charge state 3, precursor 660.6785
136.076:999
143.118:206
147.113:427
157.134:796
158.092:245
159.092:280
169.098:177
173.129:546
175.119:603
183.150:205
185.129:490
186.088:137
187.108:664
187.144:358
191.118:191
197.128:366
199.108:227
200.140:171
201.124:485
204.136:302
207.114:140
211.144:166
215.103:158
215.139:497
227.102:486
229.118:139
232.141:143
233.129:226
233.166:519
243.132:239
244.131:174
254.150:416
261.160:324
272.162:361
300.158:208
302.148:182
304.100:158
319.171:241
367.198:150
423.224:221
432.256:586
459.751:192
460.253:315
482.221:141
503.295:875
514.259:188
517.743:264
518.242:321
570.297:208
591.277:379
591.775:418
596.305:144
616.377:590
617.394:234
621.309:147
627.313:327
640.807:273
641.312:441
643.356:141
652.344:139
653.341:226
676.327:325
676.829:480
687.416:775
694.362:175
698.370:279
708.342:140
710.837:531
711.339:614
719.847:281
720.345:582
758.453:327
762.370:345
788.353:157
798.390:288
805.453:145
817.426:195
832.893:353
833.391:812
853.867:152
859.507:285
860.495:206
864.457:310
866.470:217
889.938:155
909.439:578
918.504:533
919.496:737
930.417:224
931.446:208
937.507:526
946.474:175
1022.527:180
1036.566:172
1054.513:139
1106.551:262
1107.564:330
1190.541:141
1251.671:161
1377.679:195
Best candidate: ALSIAFGDVSYKDVFYGK (99%)
Modified residues: none; Elemental formula: C94H138N20O27; Error: +4.9 ppm; Intensity explained: 21%; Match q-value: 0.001; Measured neutral mass: 1979.014 Da
Peak labels: 136.076 immonium Y | 147.113 y1 | 157.134 a2 | 185.129 b2 | 187.108 y2-NH3 | 204.136 y2 | 254.150 b3-H2O | 272.162 b3 | 367.198 y3 | 596.305 y5-NH3 | 711.339 y6-NH3 | 798.390 y14^2 | 889.938 y16-NH3^2 | 946.474 y17-NH3^2 | 1106.551 y9 | 1107.564 y9 13C | 1377.679 y12

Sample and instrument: The sample derives from Maribacter sp. MAR_2009_72. The sample: strain: MAR_2009_72 (DSM 29384); material: cells; medium: HaHa_100V with 0.3 g/L casamino acids; treatment: galactose; dose: 2 g/L; time: harvest at OD600 0.25. Proteins were proteolysed with trypsin. Setup: Q Exactive HF, HCD.